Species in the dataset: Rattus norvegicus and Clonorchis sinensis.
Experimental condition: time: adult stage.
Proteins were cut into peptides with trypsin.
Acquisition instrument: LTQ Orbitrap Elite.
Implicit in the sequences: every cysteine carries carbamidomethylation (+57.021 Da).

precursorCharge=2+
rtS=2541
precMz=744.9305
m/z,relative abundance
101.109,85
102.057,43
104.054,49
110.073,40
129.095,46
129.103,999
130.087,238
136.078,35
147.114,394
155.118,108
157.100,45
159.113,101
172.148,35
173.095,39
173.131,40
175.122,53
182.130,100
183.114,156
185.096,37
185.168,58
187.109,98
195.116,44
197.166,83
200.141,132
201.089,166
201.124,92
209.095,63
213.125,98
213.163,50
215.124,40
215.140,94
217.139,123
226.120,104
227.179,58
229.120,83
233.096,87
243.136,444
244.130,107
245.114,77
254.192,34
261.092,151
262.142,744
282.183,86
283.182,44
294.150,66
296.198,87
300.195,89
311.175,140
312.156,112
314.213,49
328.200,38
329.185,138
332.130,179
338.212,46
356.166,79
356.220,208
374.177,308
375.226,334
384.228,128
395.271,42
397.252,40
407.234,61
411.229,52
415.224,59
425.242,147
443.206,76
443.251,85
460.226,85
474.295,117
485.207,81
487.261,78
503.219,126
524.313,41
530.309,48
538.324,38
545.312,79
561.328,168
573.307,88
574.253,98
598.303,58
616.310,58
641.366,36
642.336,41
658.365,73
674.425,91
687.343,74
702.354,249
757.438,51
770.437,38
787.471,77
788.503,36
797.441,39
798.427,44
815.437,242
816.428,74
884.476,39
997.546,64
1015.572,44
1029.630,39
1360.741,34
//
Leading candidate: KAEMLELLSVLDK - 0.99
Formula: C66H117N15O21S
Monoisotopic mass: 1487.8269 Da
Precursor mass error: +13.1 ppm
Intensity explained: 59%
Bonds covered: 12 of 12
Protein match: Uncharacterized protein (CLF_104621, G7YNX5)
Location: 7-19
Organism: Clonorchis sinensis
Neutral mass: 1487.846 Da
Residues whose order the peaks leave open: none
Interpreted peaks: a1 101.109 | immonium E 102.057 | immonium M 104.054 | y1-H2O 129.103 | y1-NH3 130.087 | y1 147.114 | a2 172.148 | b2-H2O 182.130 | b2-NH3 183.114 | b2 200.141 | y2-H2O 244.130 | y2-NH3 245.114 | y2 262.142 | int(LSV-H2O) 282.183 | int(LSV) 300.195 | b3-H2O 311.175 | b3-NH3 312.156 | b3 329.185 | int(AEM) 332.130 | int(LEL-H2O) 338.212 | int(EML-H2O) 356.166 | int(LEL) 356.220 | int(EML) 374.177 | y3 375.226 | int(SVLD) 415.224 | int(ELLS) 443.251 | b4 460.226 | y4 474.295 | int(MLEL) 487.261 | int(EMLE) 503.219 | a5 545.312 | y5 561.328 | b5 573.307 | b6 702.354 | b7 815.437 | b9-H2O 997.546 | y9 1029.630 | y12 1360.741